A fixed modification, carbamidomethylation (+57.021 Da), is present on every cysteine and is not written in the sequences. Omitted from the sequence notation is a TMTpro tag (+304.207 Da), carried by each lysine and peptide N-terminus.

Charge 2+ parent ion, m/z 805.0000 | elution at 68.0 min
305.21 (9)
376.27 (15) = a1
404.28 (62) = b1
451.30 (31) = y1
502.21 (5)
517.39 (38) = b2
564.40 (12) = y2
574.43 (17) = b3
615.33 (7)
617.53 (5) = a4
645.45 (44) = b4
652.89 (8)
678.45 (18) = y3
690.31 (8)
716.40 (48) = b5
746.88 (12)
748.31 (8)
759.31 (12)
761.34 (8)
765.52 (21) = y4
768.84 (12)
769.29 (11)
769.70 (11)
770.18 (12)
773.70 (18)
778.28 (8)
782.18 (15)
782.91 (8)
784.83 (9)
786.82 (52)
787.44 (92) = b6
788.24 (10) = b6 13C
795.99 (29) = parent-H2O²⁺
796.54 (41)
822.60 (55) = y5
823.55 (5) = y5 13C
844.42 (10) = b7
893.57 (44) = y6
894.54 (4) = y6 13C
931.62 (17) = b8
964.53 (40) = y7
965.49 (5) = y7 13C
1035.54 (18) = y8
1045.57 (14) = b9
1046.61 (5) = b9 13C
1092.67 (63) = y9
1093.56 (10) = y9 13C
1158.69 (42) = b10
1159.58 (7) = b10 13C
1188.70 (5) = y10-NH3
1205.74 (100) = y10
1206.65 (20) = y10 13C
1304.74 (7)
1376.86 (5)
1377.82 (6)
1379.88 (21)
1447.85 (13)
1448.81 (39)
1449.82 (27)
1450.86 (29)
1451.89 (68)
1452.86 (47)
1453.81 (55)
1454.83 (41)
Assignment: VLGAAAGSNLK
Est. probability: 99%
Could also be: none
Modifications: only the fixed ones
Intensity explained: 59%
Cleavages seen: 10 of 10
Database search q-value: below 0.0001
Protein: Peptidase S8/S53 domain-containing protein (KY5_5080, A0A291QEW0)
Position in protein: 1045-1055
Species: Streptomyces formicae
Residues whose order the peaks leave open: none

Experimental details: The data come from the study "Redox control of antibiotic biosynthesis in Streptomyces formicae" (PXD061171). Source organism: Streptomyces formicae. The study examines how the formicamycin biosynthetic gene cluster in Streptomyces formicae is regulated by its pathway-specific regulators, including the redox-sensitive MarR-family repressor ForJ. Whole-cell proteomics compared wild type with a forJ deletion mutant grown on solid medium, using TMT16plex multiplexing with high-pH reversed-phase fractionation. The sample: material: whole-cell biomass; medium: SFM agar; time: 5 days growth. Proteins were cut into peptides with trypsin. Instrument: Orbitrap Eclipse, CID. Fragment masses are of low resolution, good to about 0.5 m/z.